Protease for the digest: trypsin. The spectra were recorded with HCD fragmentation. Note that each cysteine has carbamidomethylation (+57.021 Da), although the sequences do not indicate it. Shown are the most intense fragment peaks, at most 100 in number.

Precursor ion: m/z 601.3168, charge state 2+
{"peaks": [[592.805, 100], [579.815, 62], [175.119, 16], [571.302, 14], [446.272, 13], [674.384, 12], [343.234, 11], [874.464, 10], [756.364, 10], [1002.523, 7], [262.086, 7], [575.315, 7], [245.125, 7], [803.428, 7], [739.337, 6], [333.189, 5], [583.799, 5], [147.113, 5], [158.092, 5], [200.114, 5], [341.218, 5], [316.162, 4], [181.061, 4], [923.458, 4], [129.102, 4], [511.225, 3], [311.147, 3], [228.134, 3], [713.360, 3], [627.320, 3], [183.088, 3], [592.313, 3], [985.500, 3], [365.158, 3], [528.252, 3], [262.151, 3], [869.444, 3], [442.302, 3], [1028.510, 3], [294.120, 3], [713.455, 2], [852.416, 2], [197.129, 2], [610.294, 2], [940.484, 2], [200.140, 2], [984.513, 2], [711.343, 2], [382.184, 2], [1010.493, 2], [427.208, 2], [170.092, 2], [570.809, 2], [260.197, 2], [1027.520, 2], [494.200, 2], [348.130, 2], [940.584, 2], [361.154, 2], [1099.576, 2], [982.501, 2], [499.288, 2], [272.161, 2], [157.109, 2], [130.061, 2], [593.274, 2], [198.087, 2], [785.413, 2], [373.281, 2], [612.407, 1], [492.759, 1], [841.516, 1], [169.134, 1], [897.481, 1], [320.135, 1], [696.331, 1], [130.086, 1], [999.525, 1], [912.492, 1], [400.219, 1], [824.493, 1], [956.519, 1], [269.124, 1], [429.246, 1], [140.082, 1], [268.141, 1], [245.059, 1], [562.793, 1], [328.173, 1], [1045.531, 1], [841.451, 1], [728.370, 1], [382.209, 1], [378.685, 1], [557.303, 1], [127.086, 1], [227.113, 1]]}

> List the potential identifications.
(+43.01)-RQAEVELASR, probability 99%

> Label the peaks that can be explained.
592.805 p-NH3++
175.119 y1
446.272 y4
674.384 y6
874.464 y8
756.364 b6
1002.523 y9
575.315 y5
245.125 y2-NH3
803.428 y7
739.337 b6-NH3
333.189 y3
158.092 y1-NH3
200.114 b1
316.162 y3-NH3
923.458 b8-NH3
511.225 b4-NH3
311.147 b2-NH3
627.320 b5
592.313 p-H2O++
985.500 y9-NH3
528.252 b4
262.151 y2
869.444 b7
852.416 b7-NH3
610.294 b5-NH3
940.484 b8
984.513 y9-H2O
382.184 b3-NH3
1010.493 b9-NH3
1027.520 b9
272.161 internal LAS
157.109 y1-H2O
785.413 y7-H2O
492.759 y9-H2O++
999.525 a9
912.492 a8
429.246 y4-NH3
328.173 b2
841.451 a7
728.370 a6
378.685 b6++
557.303 y5-H2O

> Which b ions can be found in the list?
b1, b2, b4, b5, b6, b7, b8 and b9.

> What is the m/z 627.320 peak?
It is b5 at m/z 627.320: the first 5 residues (RQAEV), charge 1+.

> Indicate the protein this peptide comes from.
Plectin (PLEC, Q15149), residues 1648 to 1657.